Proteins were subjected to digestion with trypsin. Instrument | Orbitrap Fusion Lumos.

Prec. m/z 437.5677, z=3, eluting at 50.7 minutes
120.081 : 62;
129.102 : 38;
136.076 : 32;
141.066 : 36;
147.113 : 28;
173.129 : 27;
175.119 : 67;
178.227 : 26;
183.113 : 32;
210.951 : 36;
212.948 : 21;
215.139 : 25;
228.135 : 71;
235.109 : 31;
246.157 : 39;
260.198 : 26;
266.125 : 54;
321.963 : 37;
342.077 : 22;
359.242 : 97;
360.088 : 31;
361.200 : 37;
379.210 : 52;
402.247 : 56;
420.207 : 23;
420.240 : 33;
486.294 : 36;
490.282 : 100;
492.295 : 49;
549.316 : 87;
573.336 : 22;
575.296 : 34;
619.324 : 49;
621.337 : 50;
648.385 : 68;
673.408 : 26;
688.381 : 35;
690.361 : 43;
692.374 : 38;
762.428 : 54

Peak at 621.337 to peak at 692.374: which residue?
Here the gap is 71.037, a match for alanine (A) with its residue mass of 71.037.

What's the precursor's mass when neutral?
Neutral mass: 1309.681 Da; formula: (m/z − 1.00728) × 3.

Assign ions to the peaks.
175.119 -> y1 +R, 246.157 -> y2 +A, 359.242 -> y3 +L, 490.282 -> y4 +M, 619.324 -> y5 +E, 690.361 -> y6 +A, 266.125 -> b2 +HQ, 379.210 -> b3 +L, 492.295 -> b4 +L, 621.337 -> b5 +E, 692.374 -> b6 +A, 361.200 -> b3-H2O

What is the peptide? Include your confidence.
HQLLEAEMLAR (99%)

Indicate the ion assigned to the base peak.
m/z 490.282: y4, the last 4 residues (MLAR), charge 1+.